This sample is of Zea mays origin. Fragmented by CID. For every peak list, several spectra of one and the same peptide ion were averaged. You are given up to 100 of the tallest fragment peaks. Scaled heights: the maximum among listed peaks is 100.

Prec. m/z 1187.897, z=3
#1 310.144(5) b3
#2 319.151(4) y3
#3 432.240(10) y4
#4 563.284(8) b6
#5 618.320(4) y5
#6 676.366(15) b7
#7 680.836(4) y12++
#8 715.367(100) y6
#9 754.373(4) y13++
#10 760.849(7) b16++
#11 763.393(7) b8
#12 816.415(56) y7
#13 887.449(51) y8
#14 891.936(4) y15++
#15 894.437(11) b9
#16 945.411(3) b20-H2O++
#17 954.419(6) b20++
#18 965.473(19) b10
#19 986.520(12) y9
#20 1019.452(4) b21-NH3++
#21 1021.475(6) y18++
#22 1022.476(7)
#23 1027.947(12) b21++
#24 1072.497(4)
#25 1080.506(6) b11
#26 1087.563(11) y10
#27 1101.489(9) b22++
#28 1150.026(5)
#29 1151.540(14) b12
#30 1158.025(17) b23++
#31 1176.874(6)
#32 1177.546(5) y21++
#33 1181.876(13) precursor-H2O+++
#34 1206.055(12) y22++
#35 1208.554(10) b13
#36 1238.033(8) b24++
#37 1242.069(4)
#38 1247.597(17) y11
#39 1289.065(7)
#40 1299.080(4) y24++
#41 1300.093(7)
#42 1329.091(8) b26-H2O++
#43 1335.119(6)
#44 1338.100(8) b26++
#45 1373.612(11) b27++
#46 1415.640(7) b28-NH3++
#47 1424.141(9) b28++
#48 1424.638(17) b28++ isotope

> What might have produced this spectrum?
HTAPGVLSMAN[+0.9840]AGPNTN[+0.9840]GSQFFIC[+57.0215]TVATPWLDGK
Confidence in the match: fairly confident, 85%
Other candidates: HTAPGVLSMAN[+0.9840]AGPNTNGSQ[+0.9840]FFIC[+57.0215]TVATPWLDGK (doubtful, 5%)

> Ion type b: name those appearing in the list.
b3, b6, b7, b8, b9, b10, b11, b12, b13, b16, b20, b21, b22, b23, b24, b26, b27 and b28.

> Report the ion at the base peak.
At m/z 715.367: y6, corresponding to the last 6 residues (PWLDGK), charge 1+.

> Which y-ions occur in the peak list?
y3, y4, y5, y6, y7, y8, y9, y10, y11, y12, y13, y15, y18, y21, y22 and y24.

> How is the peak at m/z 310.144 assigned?
The signal at m/z 310.144 is annotated b3: the first 3 residues (HTA), charge 1+.